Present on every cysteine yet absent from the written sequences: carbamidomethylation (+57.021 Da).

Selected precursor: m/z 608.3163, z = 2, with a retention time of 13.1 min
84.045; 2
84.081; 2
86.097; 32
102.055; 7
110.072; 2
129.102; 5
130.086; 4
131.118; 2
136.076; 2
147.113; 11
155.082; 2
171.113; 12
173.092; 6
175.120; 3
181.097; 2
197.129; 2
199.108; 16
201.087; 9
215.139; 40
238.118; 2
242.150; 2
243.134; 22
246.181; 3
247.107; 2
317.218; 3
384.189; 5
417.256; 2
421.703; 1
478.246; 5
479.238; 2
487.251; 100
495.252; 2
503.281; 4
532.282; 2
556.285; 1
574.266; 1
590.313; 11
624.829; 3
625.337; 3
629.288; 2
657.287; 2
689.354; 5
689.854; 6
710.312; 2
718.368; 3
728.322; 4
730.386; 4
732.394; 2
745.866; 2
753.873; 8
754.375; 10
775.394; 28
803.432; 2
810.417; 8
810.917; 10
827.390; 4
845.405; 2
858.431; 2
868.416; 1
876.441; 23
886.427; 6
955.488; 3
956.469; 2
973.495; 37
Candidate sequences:
1. LEPTGQSGEAVK (prob. 0.99)
Mods: none; Matched intensity: 77%; Protein match: Negative elongation factor B (NELFB, Q8WX92)
Assigned peaks: 147.113 (y1) | 246.181 (y2) | 317.218 (y3) | 503.281 (y5) | 590.313 (y6) | 718.368 (y7) | 775.394 (y8) | 876.441 (y9) | 973.495 (y10) | 487.251 (y10++) | 243.134 (b2) | 129.102 (y1-H2O) | 130.086 (y1-NH3) | 858.431 (y9-H2O) | 955.488 (y10-H2O) | 956.469 (y10-NH3) | 478.246 (y10-H2O++) | 215.139 (a2) | 171.113 (AV internal) | 173.092 (EA-CO internal) | 181.097 (PT-H2O internal) | 199.108 (PT internal) | 201.087 (EA internal) | 384.189 (PTGQ internal) | 84.045 (imm(E-H2O)) | 84.081 (imm(K-NH3)) | 86.097 (imm(L/I)) | 102.055 (imm(E))

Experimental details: The sample analysed here came from Homo sapiens. The sample: run type: fraction series; strain: Hep3B; material: cells; health: hepatocellular carcinoma; method: Q Exactive, data-dependent LC-MS/MS; fraction: fraction 16. How were the ions fragmented? By HCD.